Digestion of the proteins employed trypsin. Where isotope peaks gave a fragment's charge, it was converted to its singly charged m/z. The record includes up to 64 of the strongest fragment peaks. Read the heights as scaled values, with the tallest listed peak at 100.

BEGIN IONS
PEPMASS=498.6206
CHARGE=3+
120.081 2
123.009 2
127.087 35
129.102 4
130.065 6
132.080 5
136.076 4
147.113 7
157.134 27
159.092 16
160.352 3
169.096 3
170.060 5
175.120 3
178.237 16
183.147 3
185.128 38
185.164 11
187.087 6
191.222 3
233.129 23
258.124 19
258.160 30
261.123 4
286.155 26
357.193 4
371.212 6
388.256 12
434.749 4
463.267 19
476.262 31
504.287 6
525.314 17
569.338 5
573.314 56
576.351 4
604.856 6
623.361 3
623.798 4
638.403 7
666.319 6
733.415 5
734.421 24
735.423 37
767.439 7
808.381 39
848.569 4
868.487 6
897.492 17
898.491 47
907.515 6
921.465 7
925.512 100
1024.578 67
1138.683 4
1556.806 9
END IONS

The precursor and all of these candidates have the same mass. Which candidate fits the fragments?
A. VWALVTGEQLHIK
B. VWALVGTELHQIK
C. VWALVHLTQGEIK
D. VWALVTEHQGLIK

The answer is B. b and y ions that find a matching peak: 10 for A, 14 for B, 8 for C and 8 for D.

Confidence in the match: 0.98
Fragment matches: y1-H2O at 129.102; y1 at 147.113; imm(W) at 159.092; a2 at 258.160; b2 at 286.155; b3 at 357.193; y3 at 388.256; y7^2 at 434.749; y8^2 at 463.267; y9-NH3^2 at 504.287; y4 at 525.314; b5 at 569.338; y11^2 at 604.856; y5 at 638.403; y6 at 767.439; y7 at 868.487; y8-H2O at 907.515; y8 at 925.512; y9 at 1024.578